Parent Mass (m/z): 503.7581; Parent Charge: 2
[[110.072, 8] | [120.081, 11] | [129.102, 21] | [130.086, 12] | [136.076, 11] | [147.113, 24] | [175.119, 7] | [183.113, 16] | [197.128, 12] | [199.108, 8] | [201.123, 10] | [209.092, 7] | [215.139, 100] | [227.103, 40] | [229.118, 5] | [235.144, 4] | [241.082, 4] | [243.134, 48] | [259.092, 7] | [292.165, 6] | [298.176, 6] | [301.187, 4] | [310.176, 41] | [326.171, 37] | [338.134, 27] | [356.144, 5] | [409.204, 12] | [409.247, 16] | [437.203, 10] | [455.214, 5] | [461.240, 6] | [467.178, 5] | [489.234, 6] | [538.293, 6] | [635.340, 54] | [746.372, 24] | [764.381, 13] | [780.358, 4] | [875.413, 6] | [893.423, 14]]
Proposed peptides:
* LEEPEVYK	almost certain
Mass error: -0.2 ppm
Intensity explained: 84%
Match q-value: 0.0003
Order not fixed by the main ion series: none
Annotation: 147.113 (y1) | 310.176 (y2) | 409.247 (y3) | 538.293 (y4) | 635.340 (y5) | 764.381 (y6) | 893.423 (y7) | 243.134 (b2) | 129.102 (y1-18) | 130.086 (y1-17) | 292.165 (y2-18) | 746.372 (y6-18) | 875.413 (y7-18) | 215.139 (a2) | 199.108 (int. EP-28) | 201.123 (int. EV-28) | 209.092 (int. EP-18) | 227.103 (int. EP) | 229.118 (int. EV) | 241.082 (int. EE-18) | 259.092 (int. EE) | 326.171 (int. PEV) | 338.134 (int. EEP-18) | 356.144 (int. EEP) | 455.214 (int. EPEV) | 489.234 (int. PEVY) | 136.076 (imm(Y))

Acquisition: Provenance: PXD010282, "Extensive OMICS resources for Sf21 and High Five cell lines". Organisms in this study: Spodoptera frugiperda and Trichoplusia ni. Conditions of this sample: strain: Sf21; material: cells; extract: tryptic peptides, high pH reversed-phase prefractionated; method: MaxQuant Andromeda peak list, HCD FTMS. The peptides come from proteins digested with trypsin. The peak lists were processed by MaxQuant, which moves fragments of known charge to their 1+ m/z.